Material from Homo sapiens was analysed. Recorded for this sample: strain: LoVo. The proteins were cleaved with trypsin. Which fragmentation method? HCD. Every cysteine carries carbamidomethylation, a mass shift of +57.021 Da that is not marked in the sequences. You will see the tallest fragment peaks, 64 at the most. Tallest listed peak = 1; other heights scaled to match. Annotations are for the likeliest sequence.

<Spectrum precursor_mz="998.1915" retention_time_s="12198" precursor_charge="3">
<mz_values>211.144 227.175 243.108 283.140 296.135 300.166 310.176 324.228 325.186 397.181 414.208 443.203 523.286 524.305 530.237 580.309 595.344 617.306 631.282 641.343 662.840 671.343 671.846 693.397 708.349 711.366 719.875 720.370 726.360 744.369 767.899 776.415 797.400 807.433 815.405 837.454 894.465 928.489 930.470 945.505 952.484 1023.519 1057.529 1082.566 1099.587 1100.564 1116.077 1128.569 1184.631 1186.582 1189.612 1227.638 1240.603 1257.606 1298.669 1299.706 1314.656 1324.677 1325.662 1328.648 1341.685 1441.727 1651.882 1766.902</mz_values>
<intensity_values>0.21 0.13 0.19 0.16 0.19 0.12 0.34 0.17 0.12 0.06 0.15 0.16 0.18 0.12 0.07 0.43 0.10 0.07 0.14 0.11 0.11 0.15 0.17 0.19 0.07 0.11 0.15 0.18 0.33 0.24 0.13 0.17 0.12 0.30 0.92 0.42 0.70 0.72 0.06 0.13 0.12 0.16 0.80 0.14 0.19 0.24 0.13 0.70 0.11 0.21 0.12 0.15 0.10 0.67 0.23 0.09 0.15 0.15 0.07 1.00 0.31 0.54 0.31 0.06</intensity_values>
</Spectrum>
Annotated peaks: 310.176 = y2; 523.286 = y4; 580.309 = y5; 693.397 = y6; 807.433 = y7; 894.465 = y8; 1057.529 = y9; 1128.569 = y10; 1257.606 = y11; 1328.648 = y12; 1441.727 = y13; 1651.882 = y15; 296.135 = b3; 443.203 = b4; 530.237 = b5; 631.282 = b6; 744.369 = b7; 815.405 = b8; 928.489 = b9; 1099.587 = b10; 1227.638 = b11; 1341.685 = b12; 671.343 = b12 2+; 719.875 = b13 2+; 776.415 = b14 2+; 726.360 = b7-H2O; 797.400 = b8-H2O; 1082.566 = b10-NH3; 1324.677 = b12-NH3; 662.840 = b12-NH3 2+; 711.366 = b13-NH3 2+; 767.899 = b14-NH3 2+; 211.144 = internal PL; 227.175 = internal LL; 243.108 = internal QN; 300.166 = internal K(carb)Q; 324.228 = internal PLL; 325.186 = internal NPL; 414.208 = internal K(carb)QN; 524.305 = internal PLLAE; 595.344 = internal PLLAEA; 671.846 = b12 2+ iso1; 720.370 = b13 2+ iso1
Candidate peptides:
1) SAHFSTLAIK(carb)QNPLLAEAYSNLGNVYK [0.99]
Modifications: carbamylation on K10
Theoretical neutral mass: 2991.5454 Da
Bond coverage: 22 of 26
Taxon: Homo sapiens
Stretches of unproven order: S1-H3, N24-V25, Y26-K27